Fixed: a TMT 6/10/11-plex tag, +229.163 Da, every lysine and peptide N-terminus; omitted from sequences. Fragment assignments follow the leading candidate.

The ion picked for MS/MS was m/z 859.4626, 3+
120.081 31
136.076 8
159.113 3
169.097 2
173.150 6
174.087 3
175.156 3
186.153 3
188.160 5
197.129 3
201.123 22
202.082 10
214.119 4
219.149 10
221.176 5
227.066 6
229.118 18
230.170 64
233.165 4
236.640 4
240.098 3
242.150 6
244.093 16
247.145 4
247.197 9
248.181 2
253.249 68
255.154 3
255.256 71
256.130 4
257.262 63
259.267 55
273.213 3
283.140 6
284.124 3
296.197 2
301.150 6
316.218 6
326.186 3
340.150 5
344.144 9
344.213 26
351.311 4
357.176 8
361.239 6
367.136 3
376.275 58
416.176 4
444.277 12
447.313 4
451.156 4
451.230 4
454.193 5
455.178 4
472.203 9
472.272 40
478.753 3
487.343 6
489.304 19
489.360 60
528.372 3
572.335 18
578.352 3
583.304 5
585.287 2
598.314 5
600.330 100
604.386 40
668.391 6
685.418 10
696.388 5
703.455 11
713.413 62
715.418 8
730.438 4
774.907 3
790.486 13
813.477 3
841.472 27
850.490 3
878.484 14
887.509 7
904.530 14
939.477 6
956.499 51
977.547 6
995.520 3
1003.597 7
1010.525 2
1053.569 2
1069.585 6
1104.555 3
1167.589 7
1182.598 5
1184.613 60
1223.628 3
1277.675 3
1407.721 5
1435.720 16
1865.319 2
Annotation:
344.213,b1 +N
472.272,b2 +Q
600.330,b3 +Q
713.413,b4 +L
841.472,b5 +Q
956.499,b6 +D
1069.585,b7 +L
1184.613,b8 +D
715.418,y4-H2O
583.304,b3-NH3
696.388,b4-NH3
939.477,b6-NH3
1167.589,b8-NH3
316.218,a1
444.277,a2
572.335,a3
685.418,a4
813.477,a5
283.140,internal VNS-H2O
301.150,internal VNS
344.144,internal DLD
357.176,internal LQD
416.176,internal NSVD
472.203,internal QDLD
120.081,imm F
230.170,intact tag
Interpretation: NQQLQDLDLFVNSVDLKE
Est. probability: 35%
Runners-up: NQQLQDLDIFVNSVDIKE - 35%
The sequence fits with Ile and with Leu.

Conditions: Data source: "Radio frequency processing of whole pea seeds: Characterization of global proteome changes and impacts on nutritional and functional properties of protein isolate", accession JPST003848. Organism: Lathyrus oleraceus subsp. oleraceus. Sample conditions: material: seed protein isolate. Digestion was done with trypsin. The spectra were recorded on Q Exactive.